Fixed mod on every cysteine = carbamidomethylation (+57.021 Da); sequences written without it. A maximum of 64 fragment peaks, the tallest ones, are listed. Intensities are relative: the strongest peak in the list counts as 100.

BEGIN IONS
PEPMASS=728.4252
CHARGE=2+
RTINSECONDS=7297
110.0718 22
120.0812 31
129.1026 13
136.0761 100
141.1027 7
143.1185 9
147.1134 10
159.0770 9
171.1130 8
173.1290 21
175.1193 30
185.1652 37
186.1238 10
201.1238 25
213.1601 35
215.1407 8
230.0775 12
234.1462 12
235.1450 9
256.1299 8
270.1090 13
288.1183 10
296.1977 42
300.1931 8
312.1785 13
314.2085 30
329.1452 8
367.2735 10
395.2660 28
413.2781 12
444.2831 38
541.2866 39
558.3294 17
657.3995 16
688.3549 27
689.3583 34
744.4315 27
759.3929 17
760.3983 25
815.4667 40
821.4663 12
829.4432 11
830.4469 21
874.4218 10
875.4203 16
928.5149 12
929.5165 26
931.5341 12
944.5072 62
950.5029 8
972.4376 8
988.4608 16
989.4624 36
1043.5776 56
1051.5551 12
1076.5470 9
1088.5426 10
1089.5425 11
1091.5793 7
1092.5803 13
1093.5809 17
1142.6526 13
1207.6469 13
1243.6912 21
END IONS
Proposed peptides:
* VLTVVEASVNPISK, confident, 99%
Modified residues: none
Formula: C65H114N16O21
Precursor error: +1.0 ppm
Neutral mass: 1454.836 Da
Order not shown by the fragments: V1-L2, P11-I12
Fragment matches: y1 (147.11) | y2 (234.15) | y4 (444.28) | y5 (558.33) | y6 (657.40) | y7 (744.43) | y8 (815.47) | y9 (944.51) | y10 (1043.58) | y11 (1142.65) | y12 (1243.69) | b2 (213.16) | b3 (314.21) | b4 (413.28) | y1-H2O (129.10) | b3-H2O (296.20) | b4-H2O (395.27) | a2 (185.17) | internal EAS-H2O (270.11) | internal EAS (288.12) | internal TVV (300.19)

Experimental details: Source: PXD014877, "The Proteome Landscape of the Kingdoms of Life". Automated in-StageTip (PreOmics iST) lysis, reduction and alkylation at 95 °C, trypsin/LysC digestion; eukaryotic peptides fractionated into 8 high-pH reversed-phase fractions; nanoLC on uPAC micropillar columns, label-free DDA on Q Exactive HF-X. Experimental condition: organism: Gallus gallus; fraction: high-pH fraction 7. The peptides result from digestion with trypsin. The method of fragmentation was HCD.